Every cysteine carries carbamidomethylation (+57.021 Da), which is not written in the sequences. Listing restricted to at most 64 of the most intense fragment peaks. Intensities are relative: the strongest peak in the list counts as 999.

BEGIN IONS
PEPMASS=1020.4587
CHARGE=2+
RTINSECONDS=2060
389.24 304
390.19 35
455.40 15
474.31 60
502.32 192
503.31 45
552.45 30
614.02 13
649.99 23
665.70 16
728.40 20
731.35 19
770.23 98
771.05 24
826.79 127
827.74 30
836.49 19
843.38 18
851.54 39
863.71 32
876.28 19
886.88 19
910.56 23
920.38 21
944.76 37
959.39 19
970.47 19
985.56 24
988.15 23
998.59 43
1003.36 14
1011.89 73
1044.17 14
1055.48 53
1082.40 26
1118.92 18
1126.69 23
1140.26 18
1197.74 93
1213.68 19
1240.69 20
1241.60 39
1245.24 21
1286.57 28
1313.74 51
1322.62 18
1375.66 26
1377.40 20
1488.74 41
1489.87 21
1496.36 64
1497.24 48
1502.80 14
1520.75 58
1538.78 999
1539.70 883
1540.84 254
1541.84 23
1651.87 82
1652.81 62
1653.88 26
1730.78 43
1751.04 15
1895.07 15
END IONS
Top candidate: CEVIPEN(deam)DCAWIEIYK, probability 0.98
Modified residues: deamidation on N7
Precursor error: +0.6 ppm
Share of listed intensity explained: 70%
Bonds covered: 8 of 15
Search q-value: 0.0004
Order taken from the database: C1-V3, P5-E6, D8-A10, E13-I14, Y15-K16
Labelled peaks:
552.45 y4
851.54 y6
1197.74 y9
1538.78 y12
770.23 y12^2
1651.87 y13
826.79 y13^2
389.24 b3
502.32 b4
728.40 b6
1375.66 b11
1488.74 b12
1730.78 b14
1520.75 y12-H2O
474.31 a4
390.19 b3 M+1
503.31 b4 M+1
1489.87 b12 M+1
1539.70 y12 M+1
1652.81 y13 M+1

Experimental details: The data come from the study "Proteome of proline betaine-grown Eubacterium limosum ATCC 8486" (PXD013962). Sample origin: Eubacterium limosum. The protease used was trypsin. These spectra were measured on Orbitrap Fusion. Fragment tolerance: 0.5 m/z.